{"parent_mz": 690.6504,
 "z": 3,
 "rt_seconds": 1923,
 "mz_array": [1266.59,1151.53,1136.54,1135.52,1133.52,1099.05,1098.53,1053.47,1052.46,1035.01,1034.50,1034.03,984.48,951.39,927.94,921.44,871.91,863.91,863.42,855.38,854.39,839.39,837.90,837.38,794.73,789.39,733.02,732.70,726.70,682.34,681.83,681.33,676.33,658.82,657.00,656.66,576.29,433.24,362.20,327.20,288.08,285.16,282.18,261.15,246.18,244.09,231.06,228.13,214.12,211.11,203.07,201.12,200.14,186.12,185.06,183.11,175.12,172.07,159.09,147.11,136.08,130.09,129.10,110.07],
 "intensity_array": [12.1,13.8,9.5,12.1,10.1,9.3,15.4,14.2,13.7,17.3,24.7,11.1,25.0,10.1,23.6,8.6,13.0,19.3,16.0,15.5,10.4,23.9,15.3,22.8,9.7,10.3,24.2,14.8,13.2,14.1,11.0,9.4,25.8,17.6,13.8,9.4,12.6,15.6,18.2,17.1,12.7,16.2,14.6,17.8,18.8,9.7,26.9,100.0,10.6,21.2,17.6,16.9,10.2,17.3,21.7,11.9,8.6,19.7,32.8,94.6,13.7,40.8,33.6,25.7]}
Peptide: NGLSPLHM(ox)AAQGDHVEC(triox)VK [30%]
Precursor neutral mass: 2068.929 Da
What each peak is: 147.11 [y1] | 246.18 [y2] | 172.07 [b2] | 285.16 [b3] | 1136.54 [b11] | 837.38 [b16++] | 129.10 [y1-H2O] | 130.09 [y1-NH3] | 110.07 [immonium H]

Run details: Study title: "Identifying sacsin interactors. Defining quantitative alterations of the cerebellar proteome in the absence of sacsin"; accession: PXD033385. The study covers Homo sapiens and Mus musculus. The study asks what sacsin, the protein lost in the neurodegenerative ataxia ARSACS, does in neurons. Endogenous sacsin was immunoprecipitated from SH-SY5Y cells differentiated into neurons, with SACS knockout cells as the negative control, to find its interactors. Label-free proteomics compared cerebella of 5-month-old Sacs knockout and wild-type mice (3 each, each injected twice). Sample details: strain: C57BL/6; material: cerebellum; genotype: Sacs knockout; extract: whole tissue lysate (8 M urea); method: Orbitrap Exploris 480. The peptides come from proteins digested with trypsin. Peptides were fragmented with HCD.